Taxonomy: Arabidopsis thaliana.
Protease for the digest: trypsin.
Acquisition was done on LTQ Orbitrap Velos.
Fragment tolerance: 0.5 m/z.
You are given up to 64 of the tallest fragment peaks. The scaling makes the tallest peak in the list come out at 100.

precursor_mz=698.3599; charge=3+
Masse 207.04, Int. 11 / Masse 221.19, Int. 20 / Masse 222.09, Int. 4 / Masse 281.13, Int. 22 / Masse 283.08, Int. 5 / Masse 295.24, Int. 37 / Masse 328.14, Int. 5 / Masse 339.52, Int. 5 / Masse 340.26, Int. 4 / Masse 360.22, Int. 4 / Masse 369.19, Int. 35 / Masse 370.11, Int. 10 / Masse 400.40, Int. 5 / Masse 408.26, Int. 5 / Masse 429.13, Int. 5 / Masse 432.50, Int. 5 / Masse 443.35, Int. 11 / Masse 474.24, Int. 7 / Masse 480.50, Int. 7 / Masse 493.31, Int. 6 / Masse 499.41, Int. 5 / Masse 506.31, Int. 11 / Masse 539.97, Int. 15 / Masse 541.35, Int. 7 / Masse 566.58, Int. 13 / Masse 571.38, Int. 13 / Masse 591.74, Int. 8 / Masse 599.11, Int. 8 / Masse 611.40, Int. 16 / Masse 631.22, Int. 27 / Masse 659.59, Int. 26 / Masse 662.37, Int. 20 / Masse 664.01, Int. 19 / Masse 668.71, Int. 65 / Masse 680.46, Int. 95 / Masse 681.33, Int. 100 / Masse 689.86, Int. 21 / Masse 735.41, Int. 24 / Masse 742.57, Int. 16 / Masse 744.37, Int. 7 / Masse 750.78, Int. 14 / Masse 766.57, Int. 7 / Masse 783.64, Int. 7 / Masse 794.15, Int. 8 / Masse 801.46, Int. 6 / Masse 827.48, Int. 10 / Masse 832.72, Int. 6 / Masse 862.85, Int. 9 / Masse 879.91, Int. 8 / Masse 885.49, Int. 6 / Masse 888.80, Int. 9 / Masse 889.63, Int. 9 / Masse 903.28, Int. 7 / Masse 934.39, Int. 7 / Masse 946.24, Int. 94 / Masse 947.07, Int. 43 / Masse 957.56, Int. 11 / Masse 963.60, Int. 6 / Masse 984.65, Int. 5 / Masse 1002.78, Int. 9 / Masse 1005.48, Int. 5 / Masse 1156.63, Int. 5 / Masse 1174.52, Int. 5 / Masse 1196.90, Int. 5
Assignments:
y16++: 889.63
b6: 631.22
b7 +I: 744.37
b11: 1156.63
b14++ +KAQ: 742.57
b16++ +YE: 888.80
b17++ +D: 946.24
b18++ +I: 1002.78
Proposed sequence: SLDLDSIIAEVKAQYEDIA
Assignment confidence: 0.99
Chemical formula: C92H149N21O34
Error: +0.1 ppm
Intensity explained: 17%
Bond coverage: 8 of 18
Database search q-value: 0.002
Taxon: Homo sapiens